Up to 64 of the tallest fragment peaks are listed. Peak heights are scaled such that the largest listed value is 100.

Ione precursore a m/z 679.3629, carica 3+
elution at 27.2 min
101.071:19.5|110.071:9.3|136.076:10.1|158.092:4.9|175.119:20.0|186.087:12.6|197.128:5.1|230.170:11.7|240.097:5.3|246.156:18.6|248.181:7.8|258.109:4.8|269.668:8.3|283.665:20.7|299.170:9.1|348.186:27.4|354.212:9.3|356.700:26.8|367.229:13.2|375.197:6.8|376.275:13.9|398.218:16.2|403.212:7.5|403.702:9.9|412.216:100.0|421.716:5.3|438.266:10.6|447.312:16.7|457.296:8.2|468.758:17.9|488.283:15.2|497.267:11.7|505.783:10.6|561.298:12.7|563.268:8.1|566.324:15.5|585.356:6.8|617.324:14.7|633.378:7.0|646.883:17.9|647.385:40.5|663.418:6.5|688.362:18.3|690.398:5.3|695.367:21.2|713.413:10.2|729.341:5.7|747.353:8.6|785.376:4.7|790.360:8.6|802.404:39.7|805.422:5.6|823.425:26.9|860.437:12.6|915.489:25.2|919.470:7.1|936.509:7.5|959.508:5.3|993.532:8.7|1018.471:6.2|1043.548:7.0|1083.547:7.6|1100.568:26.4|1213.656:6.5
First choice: [+229.1629]-HAQEQLGQLNAELEAR, 99%
Mods: a TMT 6/10/11-plex tag on the N-terminus; Calculated monoisotopic mass: 2035.0650 Da; Bonds covered: 15 of 15; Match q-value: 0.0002; Precursor neutral mass: 2035.067 Da
Fragment ions:
101.071 → imm(Q)
110.071 → imm(H)
158.092 → y1-NH3
175.119 → y1
186.087 → internal GQ
230.170 → cleaved tag
240.097 → internal QE-H2O
246.156 → y2
258.109 → internal QE
283.665 → b3++
299.170 → internal QLG
348.186 → b4++
367.229 → b1
375.197 → y3
403.212 → b5-H2O++
403.702 → b5-NH3++
412.216 → b5++
438.266 → b2
468.758 → b6++
488.283 → y4
497.267 → b7++
561.298 → b8++
566.324 → b3
617.324 → y5
688.362 → y6
695.367 → b4
785.376 → y7-NH3
802.404 → y7
805.422 → b5-H2O
823.425 → b5
915.489 → y8
936.509 → b6
993.532 → b7
1043.548 → y9
1083.547 → y10-NH3
1100.568 → y10
1213.656 → y11

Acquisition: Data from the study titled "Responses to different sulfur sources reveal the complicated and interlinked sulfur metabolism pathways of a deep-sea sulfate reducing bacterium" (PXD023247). Sample source (organism): Oceanidesulfovibrio marinus. Conditions of this sample: run type: fraction series; strain: CS1; material: cells. Peptides were generated by digestion with trypsin. Run on Q Exactive Plus, fragmented with HCD.